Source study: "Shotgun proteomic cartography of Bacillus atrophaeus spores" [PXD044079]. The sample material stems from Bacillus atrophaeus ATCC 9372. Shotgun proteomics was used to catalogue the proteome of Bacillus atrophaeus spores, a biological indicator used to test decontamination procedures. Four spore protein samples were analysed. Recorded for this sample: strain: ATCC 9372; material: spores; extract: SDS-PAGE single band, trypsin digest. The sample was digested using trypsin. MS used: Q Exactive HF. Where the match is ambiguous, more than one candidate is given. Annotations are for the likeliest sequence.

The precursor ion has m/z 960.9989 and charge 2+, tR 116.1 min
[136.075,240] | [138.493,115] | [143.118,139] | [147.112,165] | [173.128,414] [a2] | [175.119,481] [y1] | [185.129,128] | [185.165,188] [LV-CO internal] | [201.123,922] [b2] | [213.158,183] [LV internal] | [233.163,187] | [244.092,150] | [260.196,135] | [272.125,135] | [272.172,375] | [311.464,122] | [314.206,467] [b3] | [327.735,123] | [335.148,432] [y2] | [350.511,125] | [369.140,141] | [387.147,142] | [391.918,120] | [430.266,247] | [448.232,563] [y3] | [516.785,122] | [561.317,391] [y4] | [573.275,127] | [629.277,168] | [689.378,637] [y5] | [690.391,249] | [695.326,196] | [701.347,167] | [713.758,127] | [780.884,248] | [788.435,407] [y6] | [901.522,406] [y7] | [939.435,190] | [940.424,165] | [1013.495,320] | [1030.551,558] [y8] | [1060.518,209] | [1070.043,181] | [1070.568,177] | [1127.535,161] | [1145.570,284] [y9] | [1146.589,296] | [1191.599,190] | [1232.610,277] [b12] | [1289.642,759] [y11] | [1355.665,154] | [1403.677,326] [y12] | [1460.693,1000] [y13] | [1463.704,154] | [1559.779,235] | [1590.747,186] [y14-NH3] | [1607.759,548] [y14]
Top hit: SLIFGNGSDELVQIIC[Carbamidomethyl]R
Confidence: 0.99
Chemical formula: C83H137N23O27S | Mass error: +3.0 ppm | Share of listed intensity explained: 59% | Taxon: Bacillus atrophaeus | Observed mass: 1919.983 Da